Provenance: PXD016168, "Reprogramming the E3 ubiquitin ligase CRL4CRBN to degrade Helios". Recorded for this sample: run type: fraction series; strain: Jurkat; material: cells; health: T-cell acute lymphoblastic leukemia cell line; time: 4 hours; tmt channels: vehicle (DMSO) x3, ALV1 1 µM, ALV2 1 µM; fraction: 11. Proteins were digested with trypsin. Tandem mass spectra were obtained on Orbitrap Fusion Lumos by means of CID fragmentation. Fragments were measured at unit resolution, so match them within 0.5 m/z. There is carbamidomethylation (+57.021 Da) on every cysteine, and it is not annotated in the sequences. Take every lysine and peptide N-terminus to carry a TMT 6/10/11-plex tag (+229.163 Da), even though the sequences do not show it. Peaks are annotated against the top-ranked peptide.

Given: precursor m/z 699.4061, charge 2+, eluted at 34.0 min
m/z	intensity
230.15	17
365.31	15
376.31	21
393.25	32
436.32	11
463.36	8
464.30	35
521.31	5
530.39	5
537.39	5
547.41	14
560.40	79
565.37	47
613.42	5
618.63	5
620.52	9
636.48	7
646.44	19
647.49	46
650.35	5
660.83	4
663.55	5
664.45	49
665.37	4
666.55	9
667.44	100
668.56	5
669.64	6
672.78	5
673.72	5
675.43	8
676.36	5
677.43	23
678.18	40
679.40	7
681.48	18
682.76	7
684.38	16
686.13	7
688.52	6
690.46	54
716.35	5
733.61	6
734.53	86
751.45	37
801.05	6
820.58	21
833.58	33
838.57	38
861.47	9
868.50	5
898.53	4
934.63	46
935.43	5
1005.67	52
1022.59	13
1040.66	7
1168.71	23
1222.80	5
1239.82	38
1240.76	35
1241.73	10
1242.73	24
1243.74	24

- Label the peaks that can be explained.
  376.31 is y1 +K | 463.36 is y2 +S | 560.40 is y3 +P | 647.49 is y4 +S | 734.53 is y5 +S | 833.58 is y6 +V | 934.63 is y7 +T | 1005.67 is y8 +A | 393.25 is b1 +Y | 464.30 is b2 +A | 565.37 is b3 +T | 664.45 is b4 +V | 751.45 is b5 +S | 838.57 is b6 +S | 1022.59 is b8 +PS | 547.41 is b3-H2O | 646.44 is b4-H2O | 733.61 is b5-H2O | 820.58 is b6-H2O | 365.31 is a1 | 436.32 is a2 | 537.39 is a3 | 636.48 is a4 | 690.46 is parent-H2O^2 | 665.37 is b4 13C

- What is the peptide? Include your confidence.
  YATVSSPSK - 99%